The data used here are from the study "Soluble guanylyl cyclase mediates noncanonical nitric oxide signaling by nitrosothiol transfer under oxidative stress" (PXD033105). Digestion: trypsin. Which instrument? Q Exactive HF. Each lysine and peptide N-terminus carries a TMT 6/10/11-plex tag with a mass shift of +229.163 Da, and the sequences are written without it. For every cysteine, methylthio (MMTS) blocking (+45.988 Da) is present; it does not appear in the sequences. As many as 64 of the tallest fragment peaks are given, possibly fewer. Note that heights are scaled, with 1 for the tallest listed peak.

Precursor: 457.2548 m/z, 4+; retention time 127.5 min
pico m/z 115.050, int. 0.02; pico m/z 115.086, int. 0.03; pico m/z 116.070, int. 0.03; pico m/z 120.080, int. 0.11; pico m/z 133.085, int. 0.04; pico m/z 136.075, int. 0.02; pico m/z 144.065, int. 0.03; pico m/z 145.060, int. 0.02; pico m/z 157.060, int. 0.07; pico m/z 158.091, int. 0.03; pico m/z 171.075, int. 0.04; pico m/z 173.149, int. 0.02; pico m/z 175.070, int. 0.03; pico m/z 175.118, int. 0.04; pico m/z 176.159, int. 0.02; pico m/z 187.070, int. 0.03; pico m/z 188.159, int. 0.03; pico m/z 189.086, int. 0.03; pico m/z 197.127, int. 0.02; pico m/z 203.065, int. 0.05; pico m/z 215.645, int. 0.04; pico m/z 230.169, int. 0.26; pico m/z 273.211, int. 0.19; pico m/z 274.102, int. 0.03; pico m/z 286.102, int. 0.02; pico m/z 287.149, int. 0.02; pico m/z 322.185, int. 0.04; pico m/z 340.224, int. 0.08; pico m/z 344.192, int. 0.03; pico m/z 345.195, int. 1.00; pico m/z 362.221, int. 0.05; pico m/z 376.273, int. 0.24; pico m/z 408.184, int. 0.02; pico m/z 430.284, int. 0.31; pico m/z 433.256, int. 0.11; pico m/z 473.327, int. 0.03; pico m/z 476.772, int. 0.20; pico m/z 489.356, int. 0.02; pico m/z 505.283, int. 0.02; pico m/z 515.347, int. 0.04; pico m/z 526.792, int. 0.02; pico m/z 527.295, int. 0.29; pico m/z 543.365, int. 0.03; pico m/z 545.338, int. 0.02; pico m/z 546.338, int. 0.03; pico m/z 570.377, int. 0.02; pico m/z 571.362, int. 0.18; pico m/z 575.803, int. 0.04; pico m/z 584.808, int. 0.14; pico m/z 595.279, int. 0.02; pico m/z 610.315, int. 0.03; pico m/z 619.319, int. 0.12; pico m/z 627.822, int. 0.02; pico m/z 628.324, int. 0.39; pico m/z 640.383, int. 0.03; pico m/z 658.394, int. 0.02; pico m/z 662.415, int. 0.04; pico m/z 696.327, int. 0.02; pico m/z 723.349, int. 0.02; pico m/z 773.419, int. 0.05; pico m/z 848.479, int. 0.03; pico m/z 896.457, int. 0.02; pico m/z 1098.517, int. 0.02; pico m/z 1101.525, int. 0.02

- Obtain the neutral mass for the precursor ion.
  (m/z − 1.00728) × 4 = 1824.990 Da.

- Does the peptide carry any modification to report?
  No modifications to list.

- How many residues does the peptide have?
  It contains 12 residues.

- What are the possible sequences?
  #1 DIISDTSGEFRK (prob. 0.99)

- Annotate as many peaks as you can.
  imm F at 120.080 | SG internal at 145.060 | TS-H2O internal at 171.075 | SD-CO internal at 175.070 | GE internal at 187.070 | TS internal at 189.086 | SD internal at 203.065 | cleaved tag at 230.169 | SGE internal at 274.102 | y3²⁺ at 340.224 | b1 at 345.195 | y1 at 376.273 | a2 at 430.284 | y5²⁺ at 433.256 | y6²⁺ at 476.772 | y2-NH3 at 515.347 | y7²⁺ at 527.295 | a3 at 543.365 | b3 at 571.362 | y8-H2O²⁺ at 575.803 | y8²⁺ at 584.808 | y9-H2O²⁺ at 619.319 | y9²⁺ at 628.324 | b4-H2O at 640.383 | b4 at 658.394 | y3-NH3 at 662.415 | b5 at 773.419 | y5-NH3 at 848.479